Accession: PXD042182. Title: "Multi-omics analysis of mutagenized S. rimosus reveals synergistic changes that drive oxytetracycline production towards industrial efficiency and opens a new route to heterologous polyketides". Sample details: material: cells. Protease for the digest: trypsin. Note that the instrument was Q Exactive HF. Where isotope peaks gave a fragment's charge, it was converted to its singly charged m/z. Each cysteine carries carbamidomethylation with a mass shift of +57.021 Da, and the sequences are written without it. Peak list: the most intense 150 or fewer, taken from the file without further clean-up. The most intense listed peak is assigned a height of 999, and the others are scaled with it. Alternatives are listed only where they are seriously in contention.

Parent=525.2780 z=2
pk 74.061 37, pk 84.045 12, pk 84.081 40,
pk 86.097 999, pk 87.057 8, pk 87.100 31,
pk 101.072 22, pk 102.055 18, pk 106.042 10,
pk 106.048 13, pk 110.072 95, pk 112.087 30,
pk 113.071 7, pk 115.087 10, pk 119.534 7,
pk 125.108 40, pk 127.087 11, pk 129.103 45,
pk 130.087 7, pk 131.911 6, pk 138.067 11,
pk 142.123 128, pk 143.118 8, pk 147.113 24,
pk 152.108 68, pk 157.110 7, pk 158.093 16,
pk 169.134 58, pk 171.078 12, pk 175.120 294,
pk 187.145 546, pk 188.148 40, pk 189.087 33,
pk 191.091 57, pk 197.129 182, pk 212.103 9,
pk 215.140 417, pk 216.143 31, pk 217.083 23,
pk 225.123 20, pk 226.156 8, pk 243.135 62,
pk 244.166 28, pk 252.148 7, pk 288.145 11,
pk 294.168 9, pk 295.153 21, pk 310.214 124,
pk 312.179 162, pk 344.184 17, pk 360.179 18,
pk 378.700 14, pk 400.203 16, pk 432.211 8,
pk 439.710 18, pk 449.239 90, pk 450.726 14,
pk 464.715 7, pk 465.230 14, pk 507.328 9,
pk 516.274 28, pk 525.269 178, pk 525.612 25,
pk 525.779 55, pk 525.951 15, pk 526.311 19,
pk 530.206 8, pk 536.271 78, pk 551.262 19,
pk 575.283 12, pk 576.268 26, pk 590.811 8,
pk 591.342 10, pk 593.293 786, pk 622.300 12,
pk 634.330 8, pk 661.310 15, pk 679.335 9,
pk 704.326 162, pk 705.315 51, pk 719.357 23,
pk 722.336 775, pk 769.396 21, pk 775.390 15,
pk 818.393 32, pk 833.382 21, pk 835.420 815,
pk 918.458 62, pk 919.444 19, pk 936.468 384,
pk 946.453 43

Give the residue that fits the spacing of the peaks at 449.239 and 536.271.
The difference is 87.032, which corresponds to serine (S), residue mass 87.032.

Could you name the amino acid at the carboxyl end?
The residue is arginine (R).

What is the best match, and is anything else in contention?
LTLEGSHHR
Reliability: confident

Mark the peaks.
y1 at 175.120; y2 at 312.179; y3 at 449.239; y4 at 536.271; y5 at 593.293; y6 at 722.336; y7 at 835.420; y8 at 936.468; b2 at 215.140; y1-H2O at 157.110; y1-NH3 at 158.093; y2-H2O at 294.168; y2-NH3 at 295.153; y3-NH3 at 432.211; y5-H2O at 575.283; y5-NH3 at 576.268; y5-H2O++ at 288.145; y6-H2O at 704.326; y6-NH3 at 705.315; y7-NH3 at 818.393; y8-H2O at 918.458; y8-NH3 at 919.444; b2-H2O at 197.129; b3-H2O at 310.214; a2 at 187.145; p-H2O++ at 516.274; internal LE-H2O at 225.123; internal LE at 243.135; internal TLE at 344.184; immonium T at 74.061; immonium E-H2O at 84.045; immonium L/I at 86.097; immonium E at 102.055; immonium H at 110.072; immonium R-NH3 at 112.087; immonium L/I isotope at 87.100; a2 isotope at 188.148; b2 isotope at 216.143

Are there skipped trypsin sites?
Zero.

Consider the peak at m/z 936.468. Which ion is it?
That peak, m/z 936.468, is y8: the last 8 residues (TLEGSHHR), charge 1+.